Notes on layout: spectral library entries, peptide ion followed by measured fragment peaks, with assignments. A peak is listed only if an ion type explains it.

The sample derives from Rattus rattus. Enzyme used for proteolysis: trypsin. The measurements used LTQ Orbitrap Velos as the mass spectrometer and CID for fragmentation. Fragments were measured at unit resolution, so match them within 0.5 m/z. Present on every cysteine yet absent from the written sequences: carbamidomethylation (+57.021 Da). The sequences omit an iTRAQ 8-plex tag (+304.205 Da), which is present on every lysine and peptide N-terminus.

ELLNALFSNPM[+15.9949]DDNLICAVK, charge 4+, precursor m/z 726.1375
	391.3, 17.0 [y4++]
	423.4, 27.7 [b5++]
	451.4, 81.6 [y1]
	452.4, 13.7 [y1 isotope]
	480.0, 23.9 [b6++]
	550.4, 54.8 [y2]
	551.4, 9.4 [y2 isotope]
	553.4, 40.1 [b7++]
	621.5, 32.2 [y3]
	622.5, 10.3 [y3 isotope]
	660.5, 7.9 [b3]
	774.6, 8.4 [b4]
	781.6, 100.0 [y4]
	782.6, 28.6 [y4 isotope]
	798.7, 73.1 [y11++]
	845.6, 25.8 [b5]
	846.6, 10.9 [b5 isotope]
	855.7, 17.0 [y12++]
	894.6, 9.0 [y5]
	899.3, 22.3 [y13++]
	948.1, 5.4 [b14++]
	958.7, 43.8 [b6]
	959.7, 19.3 [b6 isotope]
	972.8, 26.3 [y14++]
	1004.7, 58.3 [b15++]
	1061.4, 14.3 [b16++]
	1105.6, 11.6 [b7]
	1106.7, 9.6 [b7 isotope]
	1306.7, 7.5 [b9]
	1307.7, 6.6 [b9 isotope]
Confidence: confident

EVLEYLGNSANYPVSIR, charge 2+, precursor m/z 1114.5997
	375.3, 8.2 [y3]
	434.3, 54.3 [b1]
	435.3, 14.8 [b1 isotope]
	533.4, 46.1 [b2]
	571.4, 48.7 [y5]
	572.4, 12.1 [y5 isotope]
	646.4, 25.5 [b3]
	734.6, 17.9 [y6]
	775.5, 73.2 [b4]
	776.5, 25.7 [b4 isotope]
	848.7, 19.1 [y7 or y15++]
	919.6, 24.1 [y8]
	938.6, 54.6 [b5]
	939.7, 27.5 [b5 isotope]
	1006.6, 22.9 [y9]
	1007.8, 15.3 [y9 isotope]
	1051.7, 65.9 [b6]
	1052.6, 27.1 [b6 isotope]
	1120.7, 14.2 [y10]
	1160.7, 12.2 [y11-NH3]
	1177.6, 100.0 [y11]
	1178.7, 81.1 [y11 isotope]
	1222.8, 19.3 [b8]
	1290.8, 64.0 [y12]
	1291.8, 33.8 [y12 isotope]
	1309.8, 9.1 [b9]
	1310.6, 7.1 [b9 isotope]
	1362.8, 7.9 [b10-H2O]
	1453.8, 38.9 [y13]
	1477.9, 7.5 [b11-NH3]
	1494.8, 10.5 [b11]
	1565.9, 13.1 [y14-NH3]
	1582.7, 19.4 [y14]
	1657.8, 22.2 [b12]
	1695.8, 15.6 [y15]
	1795.2, 28.3 [y16]
	1796.1, 32.9 [y16 isotope]
	1924.0, 22.5 [b15-NH3]
Confidence: confident